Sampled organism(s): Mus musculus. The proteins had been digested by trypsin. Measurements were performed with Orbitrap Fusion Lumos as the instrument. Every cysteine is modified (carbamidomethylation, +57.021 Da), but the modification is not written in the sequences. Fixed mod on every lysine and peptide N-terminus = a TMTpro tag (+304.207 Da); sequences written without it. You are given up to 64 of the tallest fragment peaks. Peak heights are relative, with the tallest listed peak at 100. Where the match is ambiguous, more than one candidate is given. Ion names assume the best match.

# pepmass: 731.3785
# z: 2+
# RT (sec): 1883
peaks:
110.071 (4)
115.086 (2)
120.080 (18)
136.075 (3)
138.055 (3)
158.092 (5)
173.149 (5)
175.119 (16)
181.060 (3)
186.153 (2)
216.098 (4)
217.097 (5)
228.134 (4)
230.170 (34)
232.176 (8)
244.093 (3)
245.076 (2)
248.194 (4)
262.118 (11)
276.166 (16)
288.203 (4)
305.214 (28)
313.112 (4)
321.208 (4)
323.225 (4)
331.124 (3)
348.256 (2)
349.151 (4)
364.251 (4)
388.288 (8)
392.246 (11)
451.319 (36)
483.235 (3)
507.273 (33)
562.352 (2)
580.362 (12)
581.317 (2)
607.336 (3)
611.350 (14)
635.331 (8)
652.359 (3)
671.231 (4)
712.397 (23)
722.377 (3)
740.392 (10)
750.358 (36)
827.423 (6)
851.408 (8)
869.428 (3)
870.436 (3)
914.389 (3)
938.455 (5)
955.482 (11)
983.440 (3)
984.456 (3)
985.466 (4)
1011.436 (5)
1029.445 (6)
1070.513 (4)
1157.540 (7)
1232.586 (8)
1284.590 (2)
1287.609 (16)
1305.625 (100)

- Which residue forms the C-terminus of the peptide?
  Residue: lysine (K).

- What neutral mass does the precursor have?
  It comes to 1460.742 Da, via (m/z − 1.00728) × 2.

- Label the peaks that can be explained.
  451.32: y1 +K | 611.35: y2 +C | 712.40: y3 +T | 827.42: y4 +D | 955.48: y5 +Q | 1070.51: y6 +D | 392.25: b1 +S | 507.27: b2 +D | 635.33: b3 +Q | 750.36: b4 +D | 851.41: b5 +T | 1011.44: b6 +C | 938.46: y5-NH3 | 364.25: a1 | 607.34: a3 | 983.44: a6 | 722.38: parent-H2O^2 | 305.21: intact tag

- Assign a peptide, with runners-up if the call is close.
  SDQDTCK
Confidence: near certain, 99%

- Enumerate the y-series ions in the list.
  y1, y2, y3, y4, y5 and y6.

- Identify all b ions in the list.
  b1, b2, b3, b4, b5 and b6.